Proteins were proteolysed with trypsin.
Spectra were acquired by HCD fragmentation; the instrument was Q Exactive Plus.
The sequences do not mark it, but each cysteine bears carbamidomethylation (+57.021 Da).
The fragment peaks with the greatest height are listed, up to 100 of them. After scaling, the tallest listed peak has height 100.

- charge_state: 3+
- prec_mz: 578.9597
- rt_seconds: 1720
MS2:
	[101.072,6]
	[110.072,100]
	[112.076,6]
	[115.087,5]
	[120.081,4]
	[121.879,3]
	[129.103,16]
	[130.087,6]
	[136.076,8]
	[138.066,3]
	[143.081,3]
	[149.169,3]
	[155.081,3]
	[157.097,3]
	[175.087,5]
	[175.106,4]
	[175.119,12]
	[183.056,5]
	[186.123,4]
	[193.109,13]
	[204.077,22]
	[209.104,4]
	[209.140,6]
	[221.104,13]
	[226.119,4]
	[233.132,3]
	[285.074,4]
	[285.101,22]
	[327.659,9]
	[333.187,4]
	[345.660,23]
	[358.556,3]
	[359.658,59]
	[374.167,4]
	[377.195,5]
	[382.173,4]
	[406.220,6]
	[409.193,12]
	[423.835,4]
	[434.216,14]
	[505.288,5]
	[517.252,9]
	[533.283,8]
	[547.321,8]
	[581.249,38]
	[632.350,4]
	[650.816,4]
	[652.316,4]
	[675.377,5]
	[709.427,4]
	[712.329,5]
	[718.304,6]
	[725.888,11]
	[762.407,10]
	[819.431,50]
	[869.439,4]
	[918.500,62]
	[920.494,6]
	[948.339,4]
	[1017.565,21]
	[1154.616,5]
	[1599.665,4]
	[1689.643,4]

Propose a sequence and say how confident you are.
HM[+15.9949]PGAAHVVGSQTLASR (prob. 99%)

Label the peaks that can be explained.
101.07: immonium Q; 110.07: immonium H; 115.09: AA-CO internal; 129.10: VG-CO internal; 143.08: AA internal; 155.08: PG internal; 157.10: VG internal; 175.12: y1; 209.10: AH internal; 221.10: b2-CH4SO; 226.12: PGA internal; 285.10: b2; 333.19: y3; 359.66: b7²⁺; 374.17: GSQT internal; 409.19: b8²⁺; 434.22: PGAAH internal; 517.25: b6-CH4SO; 533.28: PGAAHV internal; 547.32: y5; 581.25: b6; 675.38: y6; 718.30: b7; 725.89: y15²⁺; 762.41: y7; 819.43: y8; 918.50: y9; 1017.57: y10; 1154.62: y11

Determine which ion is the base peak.
m/z 110.072 = immonium H; the immonium ion of histidine.

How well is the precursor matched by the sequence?
Theory gives m/z 578.9617; the error is then -3.4 ppm.